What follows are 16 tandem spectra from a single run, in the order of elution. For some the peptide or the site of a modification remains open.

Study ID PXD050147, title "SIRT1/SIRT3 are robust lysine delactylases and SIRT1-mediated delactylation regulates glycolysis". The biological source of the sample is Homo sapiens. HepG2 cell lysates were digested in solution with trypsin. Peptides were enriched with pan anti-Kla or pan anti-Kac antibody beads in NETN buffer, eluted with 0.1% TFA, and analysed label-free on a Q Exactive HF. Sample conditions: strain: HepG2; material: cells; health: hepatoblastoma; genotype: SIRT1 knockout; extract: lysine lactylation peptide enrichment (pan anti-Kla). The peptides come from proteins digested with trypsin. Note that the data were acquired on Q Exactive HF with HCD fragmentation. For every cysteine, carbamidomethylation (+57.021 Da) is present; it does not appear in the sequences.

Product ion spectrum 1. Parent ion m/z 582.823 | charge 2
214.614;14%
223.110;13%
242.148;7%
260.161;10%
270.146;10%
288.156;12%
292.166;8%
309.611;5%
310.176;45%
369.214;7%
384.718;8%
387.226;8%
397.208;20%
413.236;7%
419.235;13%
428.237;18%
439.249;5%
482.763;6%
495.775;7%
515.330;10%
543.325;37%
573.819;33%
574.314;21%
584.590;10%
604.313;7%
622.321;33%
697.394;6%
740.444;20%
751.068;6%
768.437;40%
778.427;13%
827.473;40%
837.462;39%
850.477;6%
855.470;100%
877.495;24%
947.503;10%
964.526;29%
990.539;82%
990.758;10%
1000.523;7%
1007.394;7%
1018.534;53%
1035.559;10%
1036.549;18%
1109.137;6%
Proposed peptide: K(+72.02)SVRPGASYK - 75% / something else - 25%
Matched peaks: 260.16: a2, 270.15: b2-18, 288.16: b2, 292.17: y2-18, 310.18: y2, 369.21: b3-18, 384.72: b7^2, 387.23: b3, 397.21: y3, 419.24: b8-18^2, 428.24: b8^2, 439.25: y8^2, 482.76: y9^2, 515.33: a4, 543.33: b4, 573.82: precursor-18^2, 574.31: precursor-17^2, 604.31: y6-18, 622.32: y6, 697.39: b6, 740.44: a7, 768.44: b7, 778.43: y7, 827.47: a8, 837.46: b8-18, 855.47: b8, 877.50: y8, 947.50: y9-17, 964.53: y9, 990.54: a9, 1000.52: b9-18, 1018.53: b9

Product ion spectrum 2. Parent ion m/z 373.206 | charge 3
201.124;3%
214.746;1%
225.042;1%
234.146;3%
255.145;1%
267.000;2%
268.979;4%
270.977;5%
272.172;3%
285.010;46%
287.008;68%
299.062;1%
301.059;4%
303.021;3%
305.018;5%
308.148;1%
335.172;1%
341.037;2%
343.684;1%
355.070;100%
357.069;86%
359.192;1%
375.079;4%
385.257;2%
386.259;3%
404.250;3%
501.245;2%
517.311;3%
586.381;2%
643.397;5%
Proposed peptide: K(+72.02)YHNVGLSK - 40% / something else - 60%
Matched peaks: 234.15: y2, 308.15: b4^2, 404.25: y4, 501.25: b3

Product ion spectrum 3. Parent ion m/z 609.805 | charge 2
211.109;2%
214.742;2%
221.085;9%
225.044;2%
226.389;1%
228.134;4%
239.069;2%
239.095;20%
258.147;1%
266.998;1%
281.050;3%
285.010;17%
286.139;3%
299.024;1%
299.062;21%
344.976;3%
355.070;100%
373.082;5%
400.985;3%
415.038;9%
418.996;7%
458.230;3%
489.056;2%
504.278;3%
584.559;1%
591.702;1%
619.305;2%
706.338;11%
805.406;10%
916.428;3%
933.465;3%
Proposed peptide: GEVQVSDK(+72.02)ER - 90%
Share of listed intensity explained: 15%
Bond coverage: 6 of 9
Matched peaks: 258.15: a3, 286.14: b3, 458.23: b8^2, 504.28: y3, 619.31: y4, 706.34: y5, 805.41: y6, 933.47: y7

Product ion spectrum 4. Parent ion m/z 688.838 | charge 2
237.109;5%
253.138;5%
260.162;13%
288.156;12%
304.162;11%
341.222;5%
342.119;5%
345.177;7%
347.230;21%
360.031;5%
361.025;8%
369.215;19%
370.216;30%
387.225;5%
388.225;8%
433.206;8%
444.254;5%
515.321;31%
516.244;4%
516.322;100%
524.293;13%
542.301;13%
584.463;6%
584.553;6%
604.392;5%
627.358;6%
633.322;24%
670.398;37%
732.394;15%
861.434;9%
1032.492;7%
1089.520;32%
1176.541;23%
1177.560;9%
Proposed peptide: K(+72.02)SGGNEVSIEER - 75% / something else - 25%
Matched peaks: 260.16: a2, 288.16: b2, 304.16: y2, 345.18: b3, 433.21: y3, 516.24: b5, 633.32: y5, 732.39: y6, 861.43: y7, 1032.49: y9, 1089.52: y10, 1176.54: y11

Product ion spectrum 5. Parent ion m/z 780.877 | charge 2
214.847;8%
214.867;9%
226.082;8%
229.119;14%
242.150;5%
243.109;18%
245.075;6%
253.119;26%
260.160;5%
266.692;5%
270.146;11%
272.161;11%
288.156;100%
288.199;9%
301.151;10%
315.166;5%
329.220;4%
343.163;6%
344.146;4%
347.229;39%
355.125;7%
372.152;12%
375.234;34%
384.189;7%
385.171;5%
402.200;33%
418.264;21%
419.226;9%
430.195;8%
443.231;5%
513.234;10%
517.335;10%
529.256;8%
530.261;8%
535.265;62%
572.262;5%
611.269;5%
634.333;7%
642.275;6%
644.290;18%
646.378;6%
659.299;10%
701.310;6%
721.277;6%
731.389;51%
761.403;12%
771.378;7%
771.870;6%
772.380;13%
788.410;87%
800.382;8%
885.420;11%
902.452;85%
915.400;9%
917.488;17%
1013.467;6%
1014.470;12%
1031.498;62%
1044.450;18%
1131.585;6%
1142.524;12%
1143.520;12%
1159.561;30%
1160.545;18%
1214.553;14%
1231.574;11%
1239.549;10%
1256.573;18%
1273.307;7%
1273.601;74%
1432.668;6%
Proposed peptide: SK(+72.02)NQENGPVCSLR - 75% / something else - 25%
Matched peaks: 243.11: int. NQ, 260.16: a2, 270.15: b2-18, 288.16: b2, 288.20: y2, 315.17: int. K(+72.02)N, 372.15: int. NQE, 375.23: y3, 384.19: b3-18, 385.17: b3-17, 402.20: b3, 513.23: b4-17, 530.26: b4, 535.27: y4, 634.33: y5, 642.28: b5-17, 659.30: b5, 731.39: y6, 771.38: y7-17, 771.87: precursor-18^2, 788.41: y7, 885.42: y8-17, 902.45: y8, 1014.47: y9-17, 1031.50: y9, 1142.52: y10-17, 1143.52: y10-17 M+1, 1159.56: y10, 1256.57: y11-17, 1273.60: y11

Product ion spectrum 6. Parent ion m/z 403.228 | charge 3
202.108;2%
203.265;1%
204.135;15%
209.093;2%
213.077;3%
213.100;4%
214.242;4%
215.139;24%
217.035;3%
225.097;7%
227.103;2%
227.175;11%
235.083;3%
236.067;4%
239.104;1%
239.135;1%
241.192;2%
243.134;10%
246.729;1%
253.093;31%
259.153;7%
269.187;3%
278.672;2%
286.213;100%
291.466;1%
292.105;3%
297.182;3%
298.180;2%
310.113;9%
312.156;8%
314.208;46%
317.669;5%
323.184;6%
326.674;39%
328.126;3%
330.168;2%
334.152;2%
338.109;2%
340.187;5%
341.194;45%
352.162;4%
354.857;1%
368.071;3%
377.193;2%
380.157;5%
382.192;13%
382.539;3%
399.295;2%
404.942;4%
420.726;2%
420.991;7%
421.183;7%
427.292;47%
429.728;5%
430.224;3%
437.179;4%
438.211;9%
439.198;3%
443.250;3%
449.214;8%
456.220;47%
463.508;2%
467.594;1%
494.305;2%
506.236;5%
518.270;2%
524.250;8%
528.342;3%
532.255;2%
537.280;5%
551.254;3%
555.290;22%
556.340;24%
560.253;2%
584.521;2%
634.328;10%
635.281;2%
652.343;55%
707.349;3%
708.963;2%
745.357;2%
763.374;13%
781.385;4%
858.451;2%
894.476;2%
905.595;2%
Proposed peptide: K(+72.02)LLEPVDHGK - 75% / something else - 25%
Matched peaks: 204.14: y2, 209.09: int. EP-18, 215.14: int. LE-28, 225.10: int. DH-28, 227.10: int. EP, 227.18: int. LL, 243.13: int. LE, 253.09: int. DH, 278.67: b4^2, 286.21: a2, 297.18: b2-17, 310.11: int. DHG, 312.16: int. PVD, 314.21: b2, 317.67: y6-18^2, 323.18: y3-18, 326.67: y6^2, 340.19: int. LEP, 341.19: y3, 352.16: int. VDH, 382.19: y7-18^2, 399.30: a3, 427.29: b3, 438.21: y4-18, 439.20: y4-17, 449.21: int. PVDH, 456.22: y4, 506.24: int. PVDHG, 528.34: a4, 537.28: y5-18, 555.29: y5, 556.34: b4, 634.33: y6-18, 652.34: y6, 763.37: y7-18, 781.39: y7, 894.48: y8

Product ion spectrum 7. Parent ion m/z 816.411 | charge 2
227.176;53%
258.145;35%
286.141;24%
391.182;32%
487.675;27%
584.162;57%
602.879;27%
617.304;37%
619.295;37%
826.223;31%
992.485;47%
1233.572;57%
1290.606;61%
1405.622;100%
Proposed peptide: LLDGPSTEK(+72.02)DLDEK - 40% / something else - 60%
Matched peaks: 227.18: b2, 258.15: y2-18, 286.14: int. LDG, 391.18: y3, 617.30: y10^2, 619.30: y5, 1233.57: y10, 1290.61: y11, 1405.62: y12

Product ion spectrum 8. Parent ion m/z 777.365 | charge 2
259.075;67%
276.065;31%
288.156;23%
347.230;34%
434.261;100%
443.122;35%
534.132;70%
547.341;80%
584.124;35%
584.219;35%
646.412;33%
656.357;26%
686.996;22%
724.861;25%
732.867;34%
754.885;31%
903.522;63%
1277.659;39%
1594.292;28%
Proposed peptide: EM(+15.99)CDVEQVLSK(+72.02)K - 70% / something else - 30%
Matched peaks: 259.08: b2-18, 276.07: int. CD, 288.16: int. SK(+72.02), 347.23: y2, 434.26: y3, 534.13: b4-18, 547.34: y4, 646.41: y5, 903.52: y7, 1277.66: y10

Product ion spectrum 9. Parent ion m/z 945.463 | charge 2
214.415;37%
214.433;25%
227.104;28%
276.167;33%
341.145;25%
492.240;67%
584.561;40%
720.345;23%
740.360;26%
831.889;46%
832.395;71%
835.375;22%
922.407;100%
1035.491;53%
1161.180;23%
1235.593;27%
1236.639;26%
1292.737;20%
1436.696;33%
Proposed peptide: INPENSK(+72.02)LSDLDSETR - 75% / something else - 25%
Matched peaks: 227.10: int. PE, 276.17: y2, 341.15: int. NPE, 492.24: y4, 720.35: y6, 831.89: y14^2, 832.40: y14^2 M+1, 835.38: y7, 922.41: y8, 1035.49: y9, 1235.59: y10, 1436.70: y12

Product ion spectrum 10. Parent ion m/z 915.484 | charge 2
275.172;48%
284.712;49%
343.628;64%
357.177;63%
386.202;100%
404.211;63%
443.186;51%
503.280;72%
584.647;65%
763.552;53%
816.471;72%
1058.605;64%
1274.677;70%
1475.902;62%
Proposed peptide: LNEQASEEILK(+72.02)VEQK - 75% / something else - 25%
Matched peaks: 275.17: y2, 357.18: b3, 386.20: y3-18, 404.21: y3, 443.19: int. NEQA, 503.28: y4, 816.47: y6, 1058.61: y8, 1274.68: y10

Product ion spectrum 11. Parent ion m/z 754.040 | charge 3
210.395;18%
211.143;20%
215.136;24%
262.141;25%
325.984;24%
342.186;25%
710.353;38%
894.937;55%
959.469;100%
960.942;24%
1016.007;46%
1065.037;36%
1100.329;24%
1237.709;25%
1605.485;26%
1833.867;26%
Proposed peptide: MPIEGSENPERPFLEK(+72.02)ADK via the M+1 peak - 40% / something else - 60%
Matched peaks: 211.14: int. PI, 262.14: y2, 342.19: b3, 894.94: y15^2, 959.47: y16^2, 1016.01: y17^2

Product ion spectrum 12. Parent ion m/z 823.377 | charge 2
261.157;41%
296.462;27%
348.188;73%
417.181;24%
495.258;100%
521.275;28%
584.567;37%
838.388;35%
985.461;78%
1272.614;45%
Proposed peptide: GGN(+0.98)GSSK(+72.02)FDEVFSNK - 30% / GGNGSSK(+72.02)FDEVFSNK via the M+1 peak - 10% / something else - 60%
Matched peaks (best match): 261.16: y2, 348.19: y3, 495.26: y4, 985.46: y8, 1272.61: y10

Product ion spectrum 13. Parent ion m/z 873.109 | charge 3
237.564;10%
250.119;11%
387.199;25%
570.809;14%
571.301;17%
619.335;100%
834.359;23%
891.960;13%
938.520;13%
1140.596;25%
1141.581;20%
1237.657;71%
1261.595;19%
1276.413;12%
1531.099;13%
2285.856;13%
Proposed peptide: TEM(+15.99)K(+72.02)QGAPTSFLPPEASQLKPDR via the M+1 peak - 40% / something else - 60%
Matched peaks: 387.20: y3, 570.81: y10^2, 619.34: y11^2, 834.36: b7, 891.96: y16^2, 1140.60: y10, 1237.66: y11

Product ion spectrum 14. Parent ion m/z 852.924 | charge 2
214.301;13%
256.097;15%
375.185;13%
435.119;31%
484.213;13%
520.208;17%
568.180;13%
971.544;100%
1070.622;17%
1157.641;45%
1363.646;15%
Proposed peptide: GDM(+15.99)DISVPK(+72.02)LEGDLK - 30% / GDM(+15.99)DISVPKLEGDLK(+72.02) - 10% / something else - 60%
Matched peaks (best match): 435.12: b4, 971.54: y8, 1070.62: y9, 1157.64: y10

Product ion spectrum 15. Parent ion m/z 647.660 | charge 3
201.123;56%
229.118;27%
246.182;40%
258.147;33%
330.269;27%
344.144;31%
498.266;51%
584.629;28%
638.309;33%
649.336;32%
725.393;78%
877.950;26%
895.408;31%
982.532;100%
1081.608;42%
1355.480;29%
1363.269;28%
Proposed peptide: DAVEDLESVGK(+72.02)GAVHDVK via the M+1 peak - 40% / something else - 60%
Matched peaks: 201.12: int. VE-28, 229.12: int. VE, 246.18: y2, 258.15: a3, 344.14: int. VED, 498.27: y4, 649.34: y12^2, 725.39: y7, 982.53: y9, 1081.61: y10

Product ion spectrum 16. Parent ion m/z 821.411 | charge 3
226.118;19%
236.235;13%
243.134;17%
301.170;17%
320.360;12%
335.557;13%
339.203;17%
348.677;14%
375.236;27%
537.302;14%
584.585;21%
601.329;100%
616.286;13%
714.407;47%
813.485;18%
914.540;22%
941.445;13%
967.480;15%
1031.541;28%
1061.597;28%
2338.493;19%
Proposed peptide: IEEAMDGSETPQLFTVLPEK(+72.02)R - 40% / something else - 60%
Matched peaks: 226.12: int. PQ, 243.13: b2, 301.17: y4^2, 339.20: int. PQL, 375.24: y2, 601.33: y4, 714.41: y5, 813.49: y6, 914.54: y7, 1061.60: y8